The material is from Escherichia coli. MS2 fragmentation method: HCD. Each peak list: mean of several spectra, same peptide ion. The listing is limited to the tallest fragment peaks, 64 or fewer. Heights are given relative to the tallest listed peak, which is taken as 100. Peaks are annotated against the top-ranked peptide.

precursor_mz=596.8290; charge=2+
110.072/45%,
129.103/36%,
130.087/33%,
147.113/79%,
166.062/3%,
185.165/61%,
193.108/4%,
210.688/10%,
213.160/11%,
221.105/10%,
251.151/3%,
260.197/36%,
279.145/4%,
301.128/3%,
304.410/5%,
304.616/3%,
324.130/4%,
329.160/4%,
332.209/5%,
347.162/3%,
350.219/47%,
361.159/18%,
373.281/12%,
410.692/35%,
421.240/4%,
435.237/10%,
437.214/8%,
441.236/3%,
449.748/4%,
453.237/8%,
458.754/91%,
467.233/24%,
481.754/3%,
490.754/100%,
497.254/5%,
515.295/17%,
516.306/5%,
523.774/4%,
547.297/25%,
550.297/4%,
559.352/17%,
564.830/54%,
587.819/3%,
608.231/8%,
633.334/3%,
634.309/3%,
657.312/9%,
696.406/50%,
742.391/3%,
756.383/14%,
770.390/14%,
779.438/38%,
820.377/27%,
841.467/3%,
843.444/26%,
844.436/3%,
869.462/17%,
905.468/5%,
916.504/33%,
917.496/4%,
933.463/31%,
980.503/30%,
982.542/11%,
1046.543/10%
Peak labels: y(1) = 147.113; y(2) = 260.197; y(3) = 373.281; y(5) = 559.352; y(6) = 696.406; y(7) = 843.444; y(8) = 980.503; y(8)²⁺ = 490.754; y(9)²⁺ = 547.297; b(2) = 213.160; b(3) = 350.219; b(4) = 497.254; b(5) = 634.309; b(7) = 820.377; b(7)²⁺ = 410.692; b(8) = 933.463; b(8)²⁺ = 467.233; b(9) = 1046.543; b(9)²⁺ = 523.774; y(1)-H2O = 129.103; y(1)-NH3 = 130.087; y(7)-CH4SO = 779.438; y(8)-CH4SO = 916.504; y(8)-CH4SO²⁺ = 458.754; y(8)-H2O²⁺ = 481.754; y(9)-CH4SO²⁺ = 515.295; b(3)-H2O = 332.209; b(7)-CH4SO = 756.383; b(8)-CH4SO = 869.462; b(9)-CH4SO = 982.542; a(2) = 185.165; a(8) = 905.468; precursor-CH4SO²⁺ = 564.830; precursor-H2O²⁺ = 587.819; int IH = 251.151; int HGE = 324.130; int HGEL = 437.214; imm H = 110.072; y(7) M+1 = 844.436; y(8)-CH4SO M+1 = 917.496
Proposed peptide: VIHM[Oxidation]HGELLK [secure]
Calculated mass: 1191.6434 Da; Explained intensity: 88%; Organism: Escherichia coli; Order not shown by the fragments: G6-E7